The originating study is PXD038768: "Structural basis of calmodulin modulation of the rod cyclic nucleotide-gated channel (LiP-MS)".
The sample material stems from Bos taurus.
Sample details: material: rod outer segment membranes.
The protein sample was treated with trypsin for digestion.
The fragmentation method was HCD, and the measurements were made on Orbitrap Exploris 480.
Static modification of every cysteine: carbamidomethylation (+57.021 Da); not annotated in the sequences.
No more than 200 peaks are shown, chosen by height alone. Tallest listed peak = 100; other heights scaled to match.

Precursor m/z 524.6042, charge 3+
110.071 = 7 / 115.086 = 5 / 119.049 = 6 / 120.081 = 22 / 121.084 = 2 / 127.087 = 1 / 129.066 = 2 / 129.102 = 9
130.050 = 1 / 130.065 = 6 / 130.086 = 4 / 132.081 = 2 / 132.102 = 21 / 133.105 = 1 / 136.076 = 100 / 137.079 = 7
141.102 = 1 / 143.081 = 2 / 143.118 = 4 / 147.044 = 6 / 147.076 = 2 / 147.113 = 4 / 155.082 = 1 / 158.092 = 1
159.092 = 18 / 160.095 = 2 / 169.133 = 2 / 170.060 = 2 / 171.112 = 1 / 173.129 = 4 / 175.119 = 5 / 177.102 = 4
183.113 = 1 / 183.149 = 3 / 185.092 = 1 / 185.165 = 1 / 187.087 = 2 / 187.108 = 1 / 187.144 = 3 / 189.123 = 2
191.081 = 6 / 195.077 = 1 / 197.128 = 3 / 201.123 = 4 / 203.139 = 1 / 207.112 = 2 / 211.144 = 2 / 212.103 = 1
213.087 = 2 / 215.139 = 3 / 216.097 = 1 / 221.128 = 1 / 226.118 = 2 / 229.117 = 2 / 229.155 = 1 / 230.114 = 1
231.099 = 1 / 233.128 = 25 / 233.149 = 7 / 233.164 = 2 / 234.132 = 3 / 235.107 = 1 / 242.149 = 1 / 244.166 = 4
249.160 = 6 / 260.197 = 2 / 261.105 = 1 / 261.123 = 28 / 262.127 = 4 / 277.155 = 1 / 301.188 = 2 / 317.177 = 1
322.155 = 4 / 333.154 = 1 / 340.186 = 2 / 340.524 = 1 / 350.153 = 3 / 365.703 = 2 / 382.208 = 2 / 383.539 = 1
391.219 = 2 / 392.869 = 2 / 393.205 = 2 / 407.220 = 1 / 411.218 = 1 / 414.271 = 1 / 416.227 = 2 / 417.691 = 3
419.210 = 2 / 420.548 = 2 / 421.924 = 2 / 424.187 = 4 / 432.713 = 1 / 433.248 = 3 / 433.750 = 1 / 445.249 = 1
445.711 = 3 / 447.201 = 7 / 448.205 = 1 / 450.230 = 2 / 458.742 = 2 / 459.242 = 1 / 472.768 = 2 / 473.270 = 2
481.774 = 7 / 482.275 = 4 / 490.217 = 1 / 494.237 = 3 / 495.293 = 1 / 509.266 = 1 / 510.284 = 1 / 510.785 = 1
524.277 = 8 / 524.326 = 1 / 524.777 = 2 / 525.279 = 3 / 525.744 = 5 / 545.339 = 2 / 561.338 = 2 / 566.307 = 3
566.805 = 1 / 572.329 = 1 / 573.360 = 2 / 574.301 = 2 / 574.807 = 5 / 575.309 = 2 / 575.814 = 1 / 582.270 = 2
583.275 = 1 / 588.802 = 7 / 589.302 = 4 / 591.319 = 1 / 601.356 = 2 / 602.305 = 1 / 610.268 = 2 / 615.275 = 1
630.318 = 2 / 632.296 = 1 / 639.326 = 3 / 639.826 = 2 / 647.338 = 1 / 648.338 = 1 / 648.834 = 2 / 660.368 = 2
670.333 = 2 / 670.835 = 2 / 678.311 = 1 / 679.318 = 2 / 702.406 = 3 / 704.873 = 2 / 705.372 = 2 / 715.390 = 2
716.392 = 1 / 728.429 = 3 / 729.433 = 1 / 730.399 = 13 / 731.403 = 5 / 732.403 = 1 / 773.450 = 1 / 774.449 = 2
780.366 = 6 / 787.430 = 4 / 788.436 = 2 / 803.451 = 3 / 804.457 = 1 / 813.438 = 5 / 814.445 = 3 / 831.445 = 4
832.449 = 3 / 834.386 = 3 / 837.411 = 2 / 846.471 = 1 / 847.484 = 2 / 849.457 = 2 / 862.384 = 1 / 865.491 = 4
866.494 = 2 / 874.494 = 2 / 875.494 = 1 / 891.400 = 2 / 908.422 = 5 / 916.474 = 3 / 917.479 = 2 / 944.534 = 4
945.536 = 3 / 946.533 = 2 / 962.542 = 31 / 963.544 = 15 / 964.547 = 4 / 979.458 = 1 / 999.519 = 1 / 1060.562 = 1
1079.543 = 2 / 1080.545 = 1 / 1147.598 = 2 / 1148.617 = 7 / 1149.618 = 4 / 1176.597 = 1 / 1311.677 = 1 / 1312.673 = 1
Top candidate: YPYWPHRPIETL, probability 99%
Modified residues: none; Formula: C77H106N18O18; Calculated monoisotopic mass: 1570.7932 Da; Share of listed intensity explained: 52%; Bonds covered: 9 of 11; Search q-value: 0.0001; Species: Bos taurus; Residues the ladder does not order: P8-E10
Peaks accounted for: 110.071 H immonium, 132.102 y1, 133.105 y1+i, 136.076 Y immonium, 137.079 Y immonium+i, 159.092 W immonium, 160.095 W immonium+i, 183.149 internal PI-CO, 211.144 internal PI, 213.087 internal ET-H2O, 215.139 y2-H2O, 231.099 internal ET, 233.128 a2, 233.149 y2, 234.132 a2+i, 261.123 b2, 262.127 b2+i, 340.186 internal PIE, 391.219 internal PHR, 424.187 b3, 433.248 y7(2+), 433.750 y7(2+)+i, 447.201 internal PYW, 448.205 internal PYW+i, 472.768 y8-H2O(2+), 473.270 y8-H2O(2+)+i, 481.774 y8(2+), 482.275 y8(2+)+i, 572.329 y5, 582.270 a4, 583.275 a4+i, 601.356 internal PHRPI, 610.268 b4, 647.338 y10-H2O(2+), 670.333 b10(2+), 670.835 b10(2+)+i, 704.873 y11(2+), 705.372 y11(2+)+i, 728.429 y6, 729.433 y6+i, 730.399 internal PHRPIE, 731.403 internal PHRPIE+i, 732.403 internal PHRPIE+2i, 837.411 internal PYWPHR, 847.484 y7-H2O, 865.491 y7, 866.494 y7+i, 944.534 y8-H2O, 945.536 y8-H2O+i, 946.533 y8-H2O+2i, 962.542 y8, 963.544 y8+i, 964.547 y8+2i, 1148.617 y9, 1149.618 y9+i, 1311.677 y10, 1312.673 y10+i